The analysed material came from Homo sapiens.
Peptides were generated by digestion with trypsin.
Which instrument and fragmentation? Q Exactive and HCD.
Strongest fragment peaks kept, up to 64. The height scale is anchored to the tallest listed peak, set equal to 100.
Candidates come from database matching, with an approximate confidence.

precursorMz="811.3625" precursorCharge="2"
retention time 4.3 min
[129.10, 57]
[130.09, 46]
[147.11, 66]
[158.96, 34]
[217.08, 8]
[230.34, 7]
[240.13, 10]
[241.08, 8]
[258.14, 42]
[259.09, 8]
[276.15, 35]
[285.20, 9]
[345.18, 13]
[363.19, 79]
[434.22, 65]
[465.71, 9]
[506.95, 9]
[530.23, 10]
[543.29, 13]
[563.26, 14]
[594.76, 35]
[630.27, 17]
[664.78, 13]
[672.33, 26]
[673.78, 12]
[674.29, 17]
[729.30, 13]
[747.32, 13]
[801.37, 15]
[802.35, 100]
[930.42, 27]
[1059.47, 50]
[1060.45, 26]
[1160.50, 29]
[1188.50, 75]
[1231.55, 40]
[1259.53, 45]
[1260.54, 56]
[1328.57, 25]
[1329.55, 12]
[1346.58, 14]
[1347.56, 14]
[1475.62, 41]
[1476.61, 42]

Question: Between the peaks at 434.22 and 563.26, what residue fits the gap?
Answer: A residue mass of 129.04, that of glutamate (E), matches the observed gap of 129.04.

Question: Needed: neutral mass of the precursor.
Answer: 1620.710 Da; that is (m/z − 1.00728) times 2.

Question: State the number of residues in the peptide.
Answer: The peptide has 13 residues.

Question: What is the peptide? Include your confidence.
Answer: KREEEEEEEASEK, probability 99%

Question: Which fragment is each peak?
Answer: 802.35 = precursor-18^2 | 363.19 = y3 | 1188.50 = b9 | 147.11 = y1 | 434.22 = y4 | 129.10 = y1-18 | 1260.54 = b10 M+1 | 1059.47 = b8 | 130.09 = y1-17 | 1259.53 = b10 | 1476.61 = y12-17 | 258.14 = y2-18 | 1475.62 = b12 | 594.76 = b9^2 | 276.15 = y2 | 1160.50 = a9 | 930.42 = b7 | 672.33 = b5 | 1328.57 = b11-18 | 674.29 = y6-18 | 630.27 = b10^2 | 801.37 = b6 | 563.26 = y5 | 1346.58 = b11 | 747.32 = y12^2 | 345.18 = y3-18 | 543.29 = b4 | 664.78 = b11-18^2 | 729.30 = b12-18^2 | 1329.55 = b11-17 | 673.78 = b11^2 | 530.23 = b8^2 | 465.71 = b7^2 | 285.20 = b2 | 241.08 = internal EE-18 | 217.08 = internal SE | 259.09 = internal EE